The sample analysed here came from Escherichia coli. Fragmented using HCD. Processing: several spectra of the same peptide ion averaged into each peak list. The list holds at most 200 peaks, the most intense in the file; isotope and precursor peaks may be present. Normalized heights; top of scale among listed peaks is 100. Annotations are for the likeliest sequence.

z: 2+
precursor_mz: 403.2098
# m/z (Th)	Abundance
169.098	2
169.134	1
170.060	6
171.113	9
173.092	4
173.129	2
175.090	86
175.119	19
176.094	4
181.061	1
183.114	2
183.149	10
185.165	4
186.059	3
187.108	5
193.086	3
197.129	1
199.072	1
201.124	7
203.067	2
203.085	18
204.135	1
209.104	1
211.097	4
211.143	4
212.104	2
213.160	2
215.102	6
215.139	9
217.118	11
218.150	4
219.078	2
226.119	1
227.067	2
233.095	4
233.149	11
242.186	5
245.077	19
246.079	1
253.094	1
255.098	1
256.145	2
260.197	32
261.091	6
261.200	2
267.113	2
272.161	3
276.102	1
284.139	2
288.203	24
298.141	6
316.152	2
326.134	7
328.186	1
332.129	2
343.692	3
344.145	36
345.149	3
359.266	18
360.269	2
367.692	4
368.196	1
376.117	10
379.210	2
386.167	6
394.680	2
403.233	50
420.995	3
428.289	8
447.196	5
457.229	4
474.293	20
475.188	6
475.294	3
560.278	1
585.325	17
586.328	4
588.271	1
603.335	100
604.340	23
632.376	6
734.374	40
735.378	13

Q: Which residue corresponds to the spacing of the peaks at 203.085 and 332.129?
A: The match is glutamate (E): gap 129.044, residue mass 129.043.

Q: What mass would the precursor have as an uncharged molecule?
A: 804.405 Da, the result of (m/z minus 1.00728) times 2.

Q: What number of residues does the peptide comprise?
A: Residues: 7.

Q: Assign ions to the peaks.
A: y2 260.197, y3 359.266, y4 474.293, y5 603.335, y6 734.374, y6(2+) 367.692, b2 203.085, b3 332.129, y2-H2O 242.186, y5-H2O 585.325, a2 175.090, int. VL-CO 185.165, int. DV-CO 187.108, int. VL 213.160, int. DV 215.102, int. ED-H2O 227.067, int. ME-CO 233.095, int. ED 245.077, int. ME 261.091, int. EDV-H2O 326.134, int. DVL 328.186, int. EDV 344.145, int. MED 376.117, int. EDVL 457.229, int. MEDV 475.188, a2 isotope 176.094, int. ED isotope 246.079, y2 isotope 261.200, int. EDV isotope 345.149, y3 isotope 360.269, y6(2+) isotope 368.196, y4 isotope 475.294, y5-H2O isotope 586.328, y5 isotope 604.340, y6 isotope 735.378

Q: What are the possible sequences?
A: AMEDVLK, probability 0.98

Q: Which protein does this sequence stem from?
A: S-ribosylhomocysteine lyase (luxS, P45578), residues 107 to 113.

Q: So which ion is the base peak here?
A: The peak at m/z 603.335 is the ion y5, which here means the last 5 residues (EDVLK), charge 1+.